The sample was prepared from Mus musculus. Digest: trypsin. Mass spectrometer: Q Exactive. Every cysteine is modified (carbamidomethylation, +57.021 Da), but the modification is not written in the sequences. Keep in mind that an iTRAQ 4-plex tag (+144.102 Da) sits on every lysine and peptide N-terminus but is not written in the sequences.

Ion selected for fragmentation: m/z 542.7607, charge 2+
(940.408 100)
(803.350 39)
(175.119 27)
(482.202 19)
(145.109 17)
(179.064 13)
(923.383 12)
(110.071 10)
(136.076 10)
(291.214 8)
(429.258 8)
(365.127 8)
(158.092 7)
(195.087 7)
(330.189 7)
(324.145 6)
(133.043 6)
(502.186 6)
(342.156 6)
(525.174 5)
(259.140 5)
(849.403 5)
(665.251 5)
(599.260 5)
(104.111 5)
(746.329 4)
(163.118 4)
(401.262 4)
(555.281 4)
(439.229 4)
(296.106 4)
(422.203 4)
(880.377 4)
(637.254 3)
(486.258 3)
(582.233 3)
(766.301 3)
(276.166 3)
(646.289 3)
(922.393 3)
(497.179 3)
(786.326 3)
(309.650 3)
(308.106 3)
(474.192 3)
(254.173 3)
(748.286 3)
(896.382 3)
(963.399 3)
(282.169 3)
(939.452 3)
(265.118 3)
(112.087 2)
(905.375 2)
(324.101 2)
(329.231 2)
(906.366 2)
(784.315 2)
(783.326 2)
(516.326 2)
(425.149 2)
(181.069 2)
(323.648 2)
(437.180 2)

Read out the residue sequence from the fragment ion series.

From precursor m/z 542.7607 and charge 2+, the neutral mass comes to 1083.507 Da.

For the y series, read from the C-terminus and start from water plus a proton (19.018):
y1 175.119: +156.101 = R
y2 276.166: +101.047 = T
y3 439.229: +163.063 = Y
y4 599.260: +160.031 = C(+57.02)
y5 746.329: +147.069 = F
y6 803.350: +57.021 = G
Gap between the last y ion and the whole peptide (MH+): 281.16 = H with the terminal +144.10

The b-ion series, read from the N-terminus, with a start of 1.007 (one proton):
b1 282.169: +281.162 = H with the terminal +144.10
b3 486.258: +204.089 = a gap (could be F + G, in either order)
b4 646.289: +160.031 = C(+57.02)
(MH+ - H2O) less the final b ion: 420.21 = a gap of unknown composition

The matched peptide reads HGFCYTR and has a calculated mass of 1083.504 Da.

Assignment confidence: 99%
Explained peaks:
110.071 imm. H
112.087 imm. R-NH3
133.043 imm. C(cam)
136.076 imm. Y
145.109 intact tag
158.092 y1-NH3
175.119 y1
254.173 a1
259.140 y2-NH3
276.166 y2
282.169 b1
323.648 b4 2+
365.127 int(GFC)
422.203 y3-NH3
425.149 int(CYT)
439.229 y3
486.258 b3
582.233 y4-NH3
599.260 y4
646.289 b4
746.329 y5
786.326 y6-NH3
803.350 y6